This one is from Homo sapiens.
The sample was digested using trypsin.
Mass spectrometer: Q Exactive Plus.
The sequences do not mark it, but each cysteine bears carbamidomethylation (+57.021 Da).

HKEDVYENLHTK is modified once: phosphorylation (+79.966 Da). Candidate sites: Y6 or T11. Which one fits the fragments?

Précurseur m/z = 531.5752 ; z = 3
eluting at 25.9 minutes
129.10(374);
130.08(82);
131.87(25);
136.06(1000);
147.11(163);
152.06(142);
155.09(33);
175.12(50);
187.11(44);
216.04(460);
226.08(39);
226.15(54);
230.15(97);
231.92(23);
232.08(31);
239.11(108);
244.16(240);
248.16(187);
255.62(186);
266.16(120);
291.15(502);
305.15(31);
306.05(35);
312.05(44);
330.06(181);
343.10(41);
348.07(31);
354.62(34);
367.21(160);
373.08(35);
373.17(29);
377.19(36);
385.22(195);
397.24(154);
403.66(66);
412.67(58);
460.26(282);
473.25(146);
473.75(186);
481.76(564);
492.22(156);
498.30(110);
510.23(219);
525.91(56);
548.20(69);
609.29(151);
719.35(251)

Y6 carries the modification: HKEDVY[Phospho]ENLHTK. The ion evidence from y2 at 248.16, y3 at 385.22 and y4 at 498.30 matches a modified Y6 and not a modification on T11.

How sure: secure
Ions assigned: y1-H2O (129.10) | y1-NH3 (130.08) | y1 (147.11) | Imm-Y(ph) (216.04) | y2-H2O (230.15) | y2 (248.16) | b4 2+ (255.62) | b2 (266.16) | b5 2+ (305.15) | a3 (367.21) | internal KED (373.17) | b3-H2O (377.19) | y3 (385.22) | b4-H2O (492.22) | y4 (498.30) | b4 (510.23) | prec-NH3 3+ (525.91) | b8 2+ (548.20) | b5 (609.29)